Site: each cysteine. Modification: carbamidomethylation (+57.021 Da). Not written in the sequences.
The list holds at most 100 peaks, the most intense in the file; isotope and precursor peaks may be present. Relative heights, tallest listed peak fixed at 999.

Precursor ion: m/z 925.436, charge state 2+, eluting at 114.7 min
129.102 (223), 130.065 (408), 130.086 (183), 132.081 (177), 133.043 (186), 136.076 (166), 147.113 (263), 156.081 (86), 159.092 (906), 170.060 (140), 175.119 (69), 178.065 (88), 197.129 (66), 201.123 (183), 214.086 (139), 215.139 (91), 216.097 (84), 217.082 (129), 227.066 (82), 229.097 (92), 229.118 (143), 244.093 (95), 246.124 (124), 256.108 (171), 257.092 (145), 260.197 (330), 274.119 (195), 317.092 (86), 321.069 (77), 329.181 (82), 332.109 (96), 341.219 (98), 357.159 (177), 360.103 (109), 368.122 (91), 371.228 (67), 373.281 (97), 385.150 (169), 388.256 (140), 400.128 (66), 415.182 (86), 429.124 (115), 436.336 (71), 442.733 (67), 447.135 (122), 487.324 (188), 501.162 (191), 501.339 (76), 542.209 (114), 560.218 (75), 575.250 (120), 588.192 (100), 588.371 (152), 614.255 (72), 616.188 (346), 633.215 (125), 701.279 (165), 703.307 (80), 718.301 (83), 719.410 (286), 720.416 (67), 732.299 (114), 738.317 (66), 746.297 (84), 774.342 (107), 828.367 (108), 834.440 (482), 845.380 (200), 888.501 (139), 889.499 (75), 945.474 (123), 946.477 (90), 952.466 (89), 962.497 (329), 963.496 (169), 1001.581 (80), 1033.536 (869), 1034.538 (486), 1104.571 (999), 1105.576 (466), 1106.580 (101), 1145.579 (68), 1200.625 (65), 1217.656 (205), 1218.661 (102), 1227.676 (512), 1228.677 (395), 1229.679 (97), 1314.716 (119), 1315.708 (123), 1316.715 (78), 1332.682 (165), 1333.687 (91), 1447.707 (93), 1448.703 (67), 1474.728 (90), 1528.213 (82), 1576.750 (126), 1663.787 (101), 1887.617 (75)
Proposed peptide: WSEDDLAAQDMTNIIK (prob. 99%)
Chemical formula: C79H124N20O29S
Calculated monoisotopic mass: 1848.8564 Da
Cleavages seen: 15 of 15
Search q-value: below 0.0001
Protein: Holocytochrome c-type synthase (LOC127369177, A0A8P4K4W3)
Protein positions: 151-166
Precursor neutral mass: 1848.857 Da
Order not shown by the fragments: none
Peak annotations: y1 (147.113); y2 (260.197); y3 (373.281); y4 (487.324); y5 (588.371); y6 (719.410); y7 (834.440); y8 (962.497); y9 (1033.536); y10 (1104.571); y11 (1217.656); y12 (1332.682); y13 (1447.707); y14 (1576.750); y15 (1663.787); b2 (274.119); b5 (633.215); b6 (746.297); y1-H2O (129.102); y1-NH3 (130.086); y8-NH3 (945.474); y11-NH3 (1200.625); b2-H2O (256.108); b3-H2O (385.150); a2 (246.124); a6 (718.301); internal DL-CO (201.123); internal TN (216.097); internal SE (217.082); internal DL (229.118); internal QD (244.093); internal TNI (329.181); internal SED (332.109); internal NII (341.219); internal EDD (360.103); internal DDLA (415.182); internal SEDD (447.135); W immonium (159.092); y6 13C (720.416); y8-NH3 13C (946.477); y8 13C (963.496); y9 13C (1034.538); y10 13C (1105.576); y10 13C2 (1106.580); y11 13C (1218.661); y12 13C (1333.687); y13 13C (1448.703)

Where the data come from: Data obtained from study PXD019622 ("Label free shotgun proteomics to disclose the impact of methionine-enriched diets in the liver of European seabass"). Source species: Dicentrarchus labrax. Experimental condition: material: liver; time: 85 days of feeding. Enzyme used for proteolysis: trypsin. The spectra were recorded on Q Exactive.